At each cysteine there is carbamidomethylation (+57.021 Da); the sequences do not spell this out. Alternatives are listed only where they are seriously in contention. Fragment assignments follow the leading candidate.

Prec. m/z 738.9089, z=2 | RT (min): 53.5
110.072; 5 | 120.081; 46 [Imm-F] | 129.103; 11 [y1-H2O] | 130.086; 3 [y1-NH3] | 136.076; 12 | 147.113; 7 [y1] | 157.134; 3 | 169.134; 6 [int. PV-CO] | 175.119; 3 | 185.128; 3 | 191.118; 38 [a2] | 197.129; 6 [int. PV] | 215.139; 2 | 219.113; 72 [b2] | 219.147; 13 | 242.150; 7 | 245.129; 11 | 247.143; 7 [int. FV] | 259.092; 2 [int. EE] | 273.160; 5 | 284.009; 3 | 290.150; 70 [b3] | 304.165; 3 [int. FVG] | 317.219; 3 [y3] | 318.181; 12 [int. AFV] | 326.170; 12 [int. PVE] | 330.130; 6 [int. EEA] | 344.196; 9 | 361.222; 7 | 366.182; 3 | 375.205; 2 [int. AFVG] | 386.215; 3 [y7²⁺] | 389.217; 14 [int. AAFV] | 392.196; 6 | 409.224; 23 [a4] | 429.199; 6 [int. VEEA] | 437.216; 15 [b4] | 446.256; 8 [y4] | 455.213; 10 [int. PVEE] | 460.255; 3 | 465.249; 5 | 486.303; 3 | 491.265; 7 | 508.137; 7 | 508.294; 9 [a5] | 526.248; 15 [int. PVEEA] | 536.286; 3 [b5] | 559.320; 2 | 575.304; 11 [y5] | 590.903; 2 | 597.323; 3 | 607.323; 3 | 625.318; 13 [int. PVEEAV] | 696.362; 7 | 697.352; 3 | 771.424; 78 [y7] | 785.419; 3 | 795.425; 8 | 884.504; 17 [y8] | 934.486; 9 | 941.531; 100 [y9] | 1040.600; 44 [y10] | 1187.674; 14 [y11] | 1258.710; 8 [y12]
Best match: FAAFVGLPVEEAVK - 99%
Mods: none
Elemental formula: C71H109N15O19
Precursor error: +0.6 ppm
Explained intensity: 82%
Backbone bonds with an ion: 10 of 13
Species: Homo sapiens
Measured neutral mass: 1475.803 Da

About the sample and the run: Organism: Homo sapiens. The spectra were recorded with HCD fragmentation.